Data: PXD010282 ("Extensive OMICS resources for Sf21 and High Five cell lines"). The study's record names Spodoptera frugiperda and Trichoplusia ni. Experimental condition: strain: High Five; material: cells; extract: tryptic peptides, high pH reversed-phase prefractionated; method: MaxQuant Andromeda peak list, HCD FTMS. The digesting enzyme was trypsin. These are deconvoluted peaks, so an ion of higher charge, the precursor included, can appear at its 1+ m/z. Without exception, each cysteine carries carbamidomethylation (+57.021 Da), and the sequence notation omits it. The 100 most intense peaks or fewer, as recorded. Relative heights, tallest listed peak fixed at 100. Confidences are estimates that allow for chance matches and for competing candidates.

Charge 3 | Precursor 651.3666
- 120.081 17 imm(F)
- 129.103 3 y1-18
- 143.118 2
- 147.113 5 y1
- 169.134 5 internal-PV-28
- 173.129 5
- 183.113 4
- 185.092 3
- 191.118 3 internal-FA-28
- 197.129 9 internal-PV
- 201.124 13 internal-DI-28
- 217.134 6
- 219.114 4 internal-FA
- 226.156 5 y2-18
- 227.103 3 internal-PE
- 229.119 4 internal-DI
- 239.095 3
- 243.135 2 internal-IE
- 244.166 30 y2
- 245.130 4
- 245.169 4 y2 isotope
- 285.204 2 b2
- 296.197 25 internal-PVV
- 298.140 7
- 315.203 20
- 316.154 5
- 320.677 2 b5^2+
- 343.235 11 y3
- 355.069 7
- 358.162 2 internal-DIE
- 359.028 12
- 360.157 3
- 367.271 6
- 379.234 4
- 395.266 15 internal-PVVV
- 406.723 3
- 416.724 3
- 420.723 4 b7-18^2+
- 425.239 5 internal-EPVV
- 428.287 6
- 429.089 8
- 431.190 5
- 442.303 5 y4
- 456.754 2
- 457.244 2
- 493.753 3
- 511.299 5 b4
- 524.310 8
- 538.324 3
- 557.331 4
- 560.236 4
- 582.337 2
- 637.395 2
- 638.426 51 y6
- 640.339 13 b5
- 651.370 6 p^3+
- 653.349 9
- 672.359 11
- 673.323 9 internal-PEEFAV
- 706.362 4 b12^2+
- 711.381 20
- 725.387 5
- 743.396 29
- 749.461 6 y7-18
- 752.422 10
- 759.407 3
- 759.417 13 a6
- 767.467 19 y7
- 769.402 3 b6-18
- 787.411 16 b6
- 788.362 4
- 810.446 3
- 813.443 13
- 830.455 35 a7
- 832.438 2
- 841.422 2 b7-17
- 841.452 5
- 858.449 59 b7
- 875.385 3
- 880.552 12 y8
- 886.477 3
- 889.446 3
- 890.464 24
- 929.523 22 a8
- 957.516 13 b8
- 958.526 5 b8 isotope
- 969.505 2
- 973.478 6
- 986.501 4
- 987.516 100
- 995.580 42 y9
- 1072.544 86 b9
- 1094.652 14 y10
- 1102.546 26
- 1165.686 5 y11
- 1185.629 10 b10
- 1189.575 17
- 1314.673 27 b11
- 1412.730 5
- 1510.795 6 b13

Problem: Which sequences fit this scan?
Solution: RKPEEFAVDIEPVVVPK (0.99)

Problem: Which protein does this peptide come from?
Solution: Transcription elongation regulator 1 isoform X4 (LOC113507925, A0A7E5X1Y2, Trichoplusia ni), residues 1011 to 1027.

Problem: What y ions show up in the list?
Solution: y1, y2, y3, y4, y6, y7, y8, y9, y10 and y11.

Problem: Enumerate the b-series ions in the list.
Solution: b2, b4, b5, b6, b7, b8, b9, b10, b11, b12 and b13.

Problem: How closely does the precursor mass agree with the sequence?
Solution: Theory gives m/z 651.3666; the error is then +0.1 ppm.